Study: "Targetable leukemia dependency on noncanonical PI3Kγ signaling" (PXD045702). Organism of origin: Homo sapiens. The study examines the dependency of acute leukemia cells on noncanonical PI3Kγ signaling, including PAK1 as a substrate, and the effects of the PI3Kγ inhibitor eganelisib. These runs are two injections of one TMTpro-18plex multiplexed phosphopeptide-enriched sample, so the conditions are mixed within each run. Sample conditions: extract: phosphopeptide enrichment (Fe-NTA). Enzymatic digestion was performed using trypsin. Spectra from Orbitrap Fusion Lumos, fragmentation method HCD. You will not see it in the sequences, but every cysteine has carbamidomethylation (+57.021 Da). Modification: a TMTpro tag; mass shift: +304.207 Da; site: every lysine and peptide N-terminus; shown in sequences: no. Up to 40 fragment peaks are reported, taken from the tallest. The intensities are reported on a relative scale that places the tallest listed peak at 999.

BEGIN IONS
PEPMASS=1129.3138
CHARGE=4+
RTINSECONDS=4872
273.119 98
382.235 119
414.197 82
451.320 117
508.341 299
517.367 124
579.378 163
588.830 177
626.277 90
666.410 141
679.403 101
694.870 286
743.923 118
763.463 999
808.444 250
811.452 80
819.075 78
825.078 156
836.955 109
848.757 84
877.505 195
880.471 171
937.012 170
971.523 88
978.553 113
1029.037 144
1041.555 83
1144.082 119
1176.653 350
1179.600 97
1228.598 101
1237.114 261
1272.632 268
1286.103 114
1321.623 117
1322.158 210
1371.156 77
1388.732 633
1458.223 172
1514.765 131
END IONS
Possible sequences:
1. YTLENKEEGS(ph)LSDTEADAVSGQLPDPTTNPSAGK (tentative, 60%)
2. YTLENKEEGSLS(ph)DTEADAVSGQLPDPTTNPSAGK (doubtful, 35%)
Localization is not certain.
Precursor neutral mass: 4513.226 Da
Assignments for the leading candidate:
m/z 763.463: y5
m/z 1388.732: y11
m/z 1176.653: y9
m/z 508.341: y2
m/z 694.870: y11^2+
m/z 1272.632: b18-H3PO4^2+
m/z 1237.114: b17-H3PO4^2+
m/z 808.444: b8^2+
m/z 1322.158: b19-H3PO4^2+
m/z 877.505: y6
m/z 588.830: y9^2+
m/z 1458.223: b22-H3PO4^2+
m/z 579.378: y3
m/z 1029.037: b13-H3PO4^2+
m/z 666.410: y4
m/z 1514.765: b23-H3PO4^2+
m/z 1144.082: b15-H3PO4^2+
m/z 382.235: y5^2+
m/z 743.923: b7^2+
m/z 451.320: y1
m/z 1321.623: b18^2+
m/z 1286.103: b17^2+
m/z 978.553: y7
m/z 836.955: b9^2+
m/z 679.403: b6^2+
m/z 1228.598: b16^2+
m/z 273.119: SGQ internal
m/z 1179.600: b16-H3PO4^2+
m/z 626.277: PDPTTN internal
m/z 971.523: b12-H3PO4^2+
m/z 414.197: PTTN internal
m/z 811.452: b4
m/z 1371.156: b19^2+